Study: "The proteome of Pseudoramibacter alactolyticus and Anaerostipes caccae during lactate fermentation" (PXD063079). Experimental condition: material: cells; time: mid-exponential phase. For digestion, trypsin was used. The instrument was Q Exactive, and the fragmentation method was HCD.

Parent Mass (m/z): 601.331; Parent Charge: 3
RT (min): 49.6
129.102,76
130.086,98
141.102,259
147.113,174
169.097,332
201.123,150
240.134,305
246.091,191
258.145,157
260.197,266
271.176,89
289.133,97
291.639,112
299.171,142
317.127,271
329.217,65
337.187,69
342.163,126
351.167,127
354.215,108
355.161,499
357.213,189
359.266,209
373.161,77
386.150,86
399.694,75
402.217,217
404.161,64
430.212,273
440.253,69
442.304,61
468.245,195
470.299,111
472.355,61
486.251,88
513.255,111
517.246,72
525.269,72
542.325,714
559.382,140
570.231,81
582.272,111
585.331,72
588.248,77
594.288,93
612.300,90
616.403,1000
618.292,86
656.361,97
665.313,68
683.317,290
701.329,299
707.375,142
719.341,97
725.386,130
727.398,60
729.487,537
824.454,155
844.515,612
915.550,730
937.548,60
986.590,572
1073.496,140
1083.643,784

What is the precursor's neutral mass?
1800.971 Da. Working: subtract the proton mass 1.00728 from the m/z, then multiply by 3.

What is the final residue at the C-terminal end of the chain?
Lysine (K)

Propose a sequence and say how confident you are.
MGGALSTTPAADLGSIVIK (confidence 0.99)

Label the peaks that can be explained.
129.102 y1-H2O+
130.086 y1-NH3+
141.102 int(PA-CO)
147.113 y1+
169.097 int(PA)
201.123 int(LS)
240.134 int(PAA)
246.091 b3+
258.145 int(LGS)
260.197 y2+
289.133 a4+
299.171 int(GGAL)
317.127 b4+
355.161 int(PAAD)
357.213 int(GSIV)
359.266 y3+
402.217 a5+
430.212 b5+
468.245 int(PAADL)
472.355 y4+
517.246 b6+
525.269 int(PAADLG)
542.325 y11++
559.382 y5+
616.403 y6+
618.292 b7+
701.329 b8-H2O+
719.341 b8+
729.487 y7+
844.515 y8+
915.550 y9+
986.590 y10+
1073.496 b12+
1083.643 y11+

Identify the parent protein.
Acetyl-CoA acetyltransferase (ANACAC_00256, B0M9N4, Anaerostipes caccae), residues 18 to 36.

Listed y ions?
y1, y2, y3, y4, y5, y6, y7, y8, y9, y10 and y11.

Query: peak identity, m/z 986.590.
The signal at m/z 986.590 corresponds to y10+, namely the last 10 residues (AADLGSIVIK), charge 1+.

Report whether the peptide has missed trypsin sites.
No missed cleavages.